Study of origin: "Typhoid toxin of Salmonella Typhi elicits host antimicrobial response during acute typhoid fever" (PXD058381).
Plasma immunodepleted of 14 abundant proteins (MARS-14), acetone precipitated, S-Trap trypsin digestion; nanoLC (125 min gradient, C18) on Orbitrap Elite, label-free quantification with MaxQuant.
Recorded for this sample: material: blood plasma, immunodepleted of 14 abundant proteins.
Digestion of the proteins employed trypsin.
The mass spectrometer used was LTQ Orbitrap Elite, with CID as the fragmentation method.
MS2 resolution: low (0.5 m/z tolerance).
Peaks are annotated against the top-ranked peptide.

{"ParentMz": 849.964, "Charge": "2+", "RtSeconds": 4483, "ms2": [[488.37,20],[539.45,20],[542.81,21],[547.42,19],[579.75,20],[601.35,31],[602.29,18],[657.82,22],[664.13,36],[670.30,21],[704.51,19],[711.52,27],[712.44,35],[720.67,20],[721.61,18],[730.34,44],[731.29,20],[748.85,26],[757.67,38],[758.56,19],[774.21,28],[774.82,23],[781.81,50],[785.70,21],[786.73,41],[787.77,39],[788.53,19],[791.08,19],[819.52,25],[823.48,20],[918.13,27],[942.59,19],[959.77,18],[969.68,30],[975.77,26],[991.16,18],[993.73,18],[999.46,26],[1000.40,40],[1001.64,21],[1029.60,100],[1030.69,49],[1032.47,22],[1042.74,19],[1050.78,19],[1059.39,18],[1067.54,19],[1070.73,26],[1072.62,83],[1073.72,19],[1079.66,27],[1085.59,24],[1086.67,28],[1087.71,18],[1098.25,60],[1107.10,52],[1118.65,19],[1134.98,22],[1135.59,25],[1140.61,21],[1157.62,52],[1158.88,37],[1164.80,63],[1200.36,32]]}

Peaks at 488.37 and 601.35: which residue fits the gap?
gap=112.98; residue=leucine or isoleucine (L/I); residue mass=113.08

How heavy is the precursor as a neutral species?
A neutral mass of 1697.913 Da follows from (m/z − 1.00728) × 2.

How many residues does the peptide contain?
Length: 14 residues.

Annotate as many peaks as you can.
y4: 488.37
y5: 601.35
y6: 730.34
y8: 1029.60
y9: 1157.62
y12^2: 757.67
b6: 670.30
y9-NH3: 1140.61
y6 M+1: 731.29
y8 M+1: 1030.69

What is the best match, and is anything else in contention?
ANNNKQWLEIDLLK - confident

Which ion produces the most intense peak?
The peak at m/z 1029.60 is y8: the last 8 residues (WLEIDLLK), charge 1+.

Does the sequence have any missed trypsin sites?
1, located after K5.